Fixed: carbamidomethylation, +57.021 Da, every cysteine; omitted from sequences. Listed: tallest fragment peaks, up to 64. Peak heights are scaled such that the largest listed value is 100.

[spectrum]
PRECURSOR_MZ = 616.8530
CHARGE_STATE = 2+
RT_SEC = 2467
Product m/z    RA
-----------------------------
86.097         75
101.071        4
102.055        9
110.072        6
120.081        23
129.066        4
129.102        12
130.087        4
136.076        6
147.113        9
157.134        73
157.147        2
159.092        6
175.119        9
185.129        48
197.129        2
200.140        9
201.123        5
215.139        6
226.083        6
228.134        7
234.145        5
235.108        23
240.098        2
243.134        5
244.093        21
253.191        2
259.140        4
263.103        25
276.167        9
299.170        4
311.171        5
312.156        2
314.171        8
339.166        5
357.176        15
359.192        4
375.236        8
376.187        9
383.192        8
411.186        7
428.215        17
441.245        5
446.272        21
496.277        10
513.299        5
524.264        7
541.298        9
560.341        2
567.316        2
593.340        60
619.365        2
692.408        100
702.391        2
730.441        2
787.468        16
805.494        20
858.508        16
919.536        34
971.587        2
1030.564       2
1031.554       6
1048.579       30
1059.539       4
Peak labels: 175.119: y1 +R, 276.167: y2 +T, 375.236: y3 +V, 446.272: y4 +A, 593.340: y5 +F, 692.408: y6 +V, 805.494: y7 +I, 919.536: y8 +N, 1048.579: y9 +E, 185.129: b2 +AL, 314.171: b3 +E, 428.215: b4 +N, 541.298: b5 +I, 259.140: y2-NH3, 1030.564: y9-H2O, 1031.554: y9-NH3, 411.186: b4-NH3, 157.134: a2, 200.140: int(NI-CO), 201.123: int(VT), 215.139: int(LE-CO), 226.083: int(EN-H2O), 228.134: int(NI), 243.134: int(LE), 244.093: int(EN), 339.166: int(LEN-H2O), 357.176: int(LEN), 86.097: immonium L/I, 102.055: immonium E, 120.081: immonium F
Interpretation: ALENIVFAVTR
Confidence: almost certain
Alternatives: none found
Formula: C56H93N15O16
Mass error: -0.8 ppm
Explained intensity: 75%
Bond coverage: 9 of 10
Protein match: All trans-polyprenyl-diphosphate synthase PDSS2 (PDSS2, Q86YH6)
Precursor neutral mass: 1231.691 Da

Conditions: Material from Homo sapiens was analysed. Experimental condition: run type: fraction series; strain: Hep3B; material: cells; health: hepatocellular carcinoma; method: Q Exactive, data-dependent LC-MS/MS; fraction: fraction 16. Spectra were acquired by HCD fragmentation.